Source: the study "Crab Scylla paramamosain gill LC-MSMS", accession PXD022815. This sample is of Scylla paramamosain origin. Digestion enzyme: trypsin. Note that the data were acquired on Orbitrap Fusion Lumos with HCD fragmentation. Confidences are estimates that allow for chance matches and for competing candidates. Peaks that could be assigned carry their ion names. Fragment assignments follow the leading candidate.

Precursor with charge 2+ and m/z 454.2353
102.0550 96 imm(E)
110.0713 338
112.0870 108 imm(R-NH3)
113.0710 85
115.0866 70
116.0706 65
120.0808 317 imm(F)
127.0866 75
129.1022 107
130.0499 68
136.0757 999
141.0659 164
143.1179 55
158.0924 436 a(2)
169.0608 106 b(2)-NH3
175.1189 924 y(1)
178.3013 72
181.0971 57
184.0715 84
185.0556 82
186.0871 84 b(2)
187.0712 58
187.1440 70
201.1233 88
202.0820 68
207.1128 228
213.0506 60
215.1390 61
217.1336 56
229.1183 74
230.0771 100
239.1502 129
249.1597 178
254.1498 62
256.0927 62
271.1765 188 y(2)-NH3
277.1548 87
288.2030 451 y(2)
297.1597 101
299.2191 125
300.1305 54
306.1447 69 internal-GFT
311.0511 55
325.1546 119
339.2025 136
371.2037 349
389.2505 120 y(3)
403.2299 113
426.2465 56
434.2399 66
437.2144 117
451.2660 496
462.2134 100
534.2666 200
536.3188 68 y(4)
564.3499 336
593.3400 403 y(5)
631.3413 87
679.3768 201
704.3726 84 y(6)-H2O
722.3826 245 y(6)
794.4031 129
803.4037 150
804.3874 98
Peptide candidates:
1. NAEGFTIR (confident)
Intensity explained: 35% | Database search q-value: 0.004 | Protein: Uncharacterized protein (D2DSY8) | Residues: 36-43 | Precursor neutral mass: 906.456 Da | Order taken from the database: N1-A2